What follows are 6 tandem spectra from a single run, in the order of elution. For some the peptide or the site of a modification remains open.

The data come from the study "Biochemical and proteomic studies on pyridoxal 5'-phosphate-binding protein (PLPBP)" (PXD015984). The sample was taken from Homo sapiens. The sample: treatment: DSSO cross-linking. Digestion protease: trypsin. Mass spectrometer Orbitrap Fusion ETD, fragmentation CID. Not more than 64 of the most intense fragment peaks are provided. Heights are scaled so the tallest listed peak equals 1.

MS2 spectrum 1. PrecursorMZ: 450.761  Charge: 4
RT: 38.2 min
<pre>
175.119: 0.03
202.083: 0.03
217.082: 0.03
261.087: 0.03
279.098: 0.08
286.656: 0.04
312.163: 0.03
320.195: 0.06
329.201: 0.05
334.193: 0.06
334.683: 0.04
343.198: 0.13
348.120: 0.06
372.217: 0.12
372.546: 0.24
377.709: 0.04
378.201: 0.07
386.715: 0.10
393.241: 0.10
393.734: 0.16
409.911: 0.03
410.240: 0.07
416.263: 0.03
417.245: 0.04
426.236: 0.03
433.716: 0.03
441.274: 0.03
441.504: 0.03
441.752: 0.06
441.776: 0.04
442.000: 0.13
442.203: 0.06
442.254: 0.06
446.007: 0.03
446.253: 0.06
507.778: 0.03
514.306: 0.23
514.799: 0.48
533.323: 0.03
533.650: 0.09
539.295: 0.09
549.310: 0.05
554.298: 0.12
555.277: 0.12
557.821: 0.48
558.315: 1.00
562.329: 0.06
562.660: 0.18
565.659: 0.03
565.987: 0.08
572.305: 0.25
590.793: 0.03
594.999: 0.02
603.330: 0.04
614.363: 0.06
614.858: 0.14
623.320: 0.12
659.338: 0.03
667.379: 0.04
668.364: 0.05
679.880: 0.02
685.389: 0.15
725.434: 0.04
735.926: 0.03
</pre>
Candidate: NSKIEISELNRVIQR picked at isotope +1
Confidence: 0.85
Could also be: other (0.15)
Calculated mass: 1798.0061 Da
Share of listed intensity explained: 46%
Species: Homo sapiens
Matched peaks: y1 at 175.119; y3 at 416.263; y6(2+) at 393.241; y8(2+) at 514.306; y9(2+) at 557.821; y9(3+) at 372.217; y10(2+) at 614.363; y10(3+) at 409.911; y13(3+) at 533.323; y14(3+) at 562.329; b2 at 202.083; b5 at 572.305; b5(2+) at 286.656; b6 at 685.389; b6(2+) at 343.198; b7(2+) at 386.715; b9(2+) at 507.778; y7-17(2+) at 441.274; y9-17(2+) at 549.310; b3-18 at 312.163; b4-17 at 426.236; b5-18 at 554.298; b5-17 at 555.277; b6-18 at 667.379; b6-17 at 668.364; b6-18(2+) at 334.193; b6-17(2+) at 334.683; b7-18(2+) at 377.709; b7-17(2+) at 378.201; p-18(4+) at 446.007; p-17(4+) at 446.253; int(SE) at 217.082; y7-17(2+)+i at 441.776; y14(3+)+i at 562.660

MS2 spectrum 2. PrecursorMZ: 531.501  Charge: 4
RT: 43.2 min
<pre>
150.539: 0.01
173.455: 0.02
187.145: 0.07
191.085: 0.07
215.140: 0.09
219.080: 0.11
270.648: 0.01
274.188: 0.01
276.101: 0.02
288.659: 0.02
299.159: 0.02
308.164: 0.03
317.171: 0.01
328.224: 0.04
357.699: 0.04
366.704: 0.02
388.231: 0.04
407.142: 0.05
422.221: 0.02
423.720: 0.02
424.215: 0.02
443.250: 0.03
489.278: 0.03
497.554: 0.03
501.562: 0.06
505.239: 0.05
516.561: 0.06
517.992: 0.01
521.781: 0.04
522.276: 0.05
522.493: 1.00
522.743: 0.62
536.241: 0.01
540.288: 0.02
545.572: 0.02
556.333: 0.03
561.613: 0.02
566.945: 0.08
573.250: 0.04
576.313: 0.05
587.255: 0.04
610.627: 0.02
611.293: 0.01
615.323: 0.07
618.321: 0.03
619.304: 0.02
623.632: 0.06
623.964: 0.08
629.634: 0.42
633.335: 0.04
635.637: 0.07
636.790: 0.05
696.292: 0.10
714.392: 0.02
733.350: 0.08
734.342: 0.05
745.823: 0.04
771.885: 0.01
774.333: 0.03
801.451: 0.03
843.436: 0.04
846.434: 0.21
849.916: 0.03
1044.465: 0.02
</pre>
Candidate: SMGMSADFQHAVEVGSTNVR
Confidence: 0.90
Could also be: none close
Calculated mass: 2121.9572 Da
Share of listed intensity explained: 21%
Species: Homo sapiens
Cleavage: one end was not made by the enzyme
Matched peaks: y2 at 274.188; y3 at 388.231; y4 at 489.278; y5 at 576.313; y5(2+) at 288.659; y6 at 633.335; y6(2+) at 317.171; y7(2+) at 366.704; y18(3+) at 635.637; b2 at 219.080; b3 at 276.101; b4 at 407.142; b13(2+) at 696.292; b14(2+) at 745.823; b15(2+) at 774.333; y6-18 at 615.323; y6-18(2+) at 308.164; y7-18 at 714.392; y7-18(2+) at 357.699; y8-18 at 843.436; y8-18(2+) at 422.221; y16-18(2+) at 849.916; a2 at 191.085

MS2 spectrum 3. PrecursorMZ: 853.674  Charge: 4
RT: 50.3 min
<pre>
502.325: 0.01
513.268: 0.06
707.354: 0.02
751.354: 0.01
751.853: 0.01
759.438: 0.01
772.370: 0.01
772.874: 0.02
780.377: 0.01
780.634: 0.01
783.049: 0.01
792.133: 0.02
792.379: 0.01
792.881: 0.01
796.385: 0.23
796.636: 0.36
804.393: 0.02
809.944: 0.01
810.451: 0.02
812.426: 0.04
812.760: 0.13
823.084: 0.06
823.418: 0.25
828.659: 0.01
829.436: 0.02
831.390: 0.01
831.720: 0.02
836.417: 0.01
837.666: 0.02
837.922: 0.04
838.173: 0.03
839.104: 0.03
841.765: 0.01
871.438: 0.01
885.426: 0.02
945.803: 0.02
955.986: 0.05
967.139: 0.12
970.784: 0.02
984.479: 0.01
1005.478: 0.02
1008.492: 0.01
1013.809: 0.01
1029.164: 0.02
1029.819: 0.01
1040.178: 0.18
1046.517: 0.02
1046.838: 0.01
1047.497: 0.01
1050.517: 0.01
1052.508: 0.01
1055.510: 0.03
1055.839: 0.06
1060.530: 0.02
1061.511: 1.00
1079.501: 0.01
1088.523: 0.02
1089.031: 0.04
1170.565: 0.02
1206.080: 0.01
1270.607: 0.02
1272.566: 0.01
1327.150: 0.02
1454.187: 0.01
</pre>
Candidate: no reliable match

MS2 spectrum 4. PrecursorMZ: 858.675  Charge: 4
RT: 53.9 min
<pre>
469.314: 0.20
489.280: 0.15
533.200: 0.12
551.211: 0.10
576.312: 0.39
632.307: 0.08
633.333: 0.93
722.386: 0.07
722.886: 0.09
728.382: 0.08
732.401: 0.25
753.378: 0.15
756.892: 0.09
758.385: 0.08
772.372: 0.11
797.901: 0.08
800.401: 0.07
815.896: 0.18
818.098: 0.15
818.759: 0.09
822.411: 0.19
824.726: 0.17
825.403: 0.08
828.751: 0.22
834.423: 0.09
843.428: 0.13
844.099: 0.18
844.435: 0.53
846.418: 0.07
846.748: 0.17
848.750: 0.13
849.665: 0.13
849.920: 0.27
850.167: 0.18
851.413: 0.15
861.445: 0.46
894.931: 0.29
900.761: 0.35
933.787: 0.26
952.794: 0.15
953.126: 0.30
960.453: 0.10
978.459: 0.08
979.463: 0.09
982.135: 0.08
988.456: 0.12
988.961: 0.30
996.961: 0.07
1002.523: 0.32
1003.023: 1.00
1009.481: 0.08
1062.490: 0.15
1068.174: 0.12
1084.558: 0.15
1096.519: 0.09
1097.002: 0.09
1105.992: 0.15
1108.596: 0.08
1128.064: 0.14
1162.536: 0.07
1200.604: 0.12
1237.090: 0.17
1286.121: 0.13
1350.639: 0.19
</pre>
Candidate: unidentified

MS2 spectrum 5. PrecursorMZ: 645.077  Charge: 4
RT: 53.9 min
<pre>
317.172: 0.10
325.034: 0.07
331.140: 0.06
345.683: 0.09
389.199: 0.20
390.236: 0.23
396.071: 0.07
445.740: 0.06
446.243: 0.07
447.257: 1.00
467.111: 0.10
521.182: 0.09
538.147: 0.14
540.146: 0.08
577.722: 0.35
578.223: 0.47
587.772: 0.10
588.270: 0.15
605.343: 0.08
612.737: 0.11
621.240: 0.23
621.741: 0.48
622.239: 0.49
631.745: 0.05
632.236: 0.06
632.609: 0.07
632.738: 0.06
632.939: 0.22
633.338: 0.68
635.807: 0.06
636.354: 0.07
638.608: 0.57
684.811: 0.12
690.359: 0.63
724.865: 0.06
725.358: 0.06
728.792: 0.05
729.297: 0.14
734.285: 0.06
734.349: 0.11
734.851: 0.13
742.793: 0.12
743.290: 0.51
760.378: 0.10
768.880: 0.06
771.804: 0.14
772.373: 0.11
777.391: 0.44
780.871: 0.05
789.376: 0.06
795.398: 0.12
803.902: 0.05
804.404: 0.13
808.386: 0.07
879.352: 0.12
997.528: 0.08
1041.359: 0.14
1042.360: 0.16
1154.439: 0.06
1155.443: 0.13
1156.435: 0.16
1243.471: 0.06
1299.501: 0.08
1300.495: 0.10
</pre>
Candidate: none found

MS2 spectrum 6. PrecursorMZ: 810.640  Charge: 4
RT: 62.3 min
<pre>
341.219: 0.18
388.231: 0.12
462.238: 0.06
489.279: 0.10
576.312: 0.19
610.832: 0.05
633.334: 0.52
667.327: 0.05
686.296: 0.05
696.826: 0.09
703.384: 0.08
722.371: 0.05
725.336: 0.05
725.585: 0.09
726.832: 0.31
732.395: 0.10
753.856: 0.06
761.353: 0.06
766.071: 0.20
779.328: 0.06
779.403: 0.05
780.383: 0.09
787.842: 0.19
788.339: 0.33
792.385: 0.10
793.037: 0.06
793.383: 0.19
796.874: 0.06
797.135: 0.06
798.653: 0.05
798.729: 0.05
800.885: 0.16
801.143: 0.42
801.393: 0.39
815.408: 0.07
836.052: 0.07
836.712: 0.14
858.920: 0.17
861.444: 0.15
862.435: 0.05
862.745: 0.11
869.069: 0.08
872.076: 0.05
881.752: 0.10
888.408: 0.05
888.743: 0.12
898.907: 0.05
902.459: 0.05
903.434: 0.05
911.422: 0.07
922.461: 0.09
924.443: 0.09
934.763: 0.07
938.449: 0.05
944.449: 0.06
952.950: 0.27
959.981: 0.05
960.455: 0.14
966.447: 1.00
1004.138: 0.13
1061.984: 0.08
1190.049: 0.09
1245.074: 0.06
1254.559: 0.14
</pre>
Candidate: LNIPADQVELSMGMSADFQHAVEVGSTNVR, carrying an aluminium ion in place of three protons (+23.958 Da) at an undetermined site
Confidence: 0.40
Could also be: other (0.60)
Matched peaks: y3 at 388.231; y4 at 489.279; y5 at 576.312; y6 at 633.334; y7 at 732.395; y8 at 861.444; y13(2+) at 722.371; y15(2+) at 815.408; y16(2+) at 858.920; y17(2+) at 924.443; y18(2+) at 952.950; y20(2+) at 1061.984; y26(3+) at 934.763; y27(4+) at 725.585; y28(4+) at 753.856; b3 at 341.219; b22(2+) at 1190.049; b23(2+) at 1254.559; y18-17(2+) at 944.449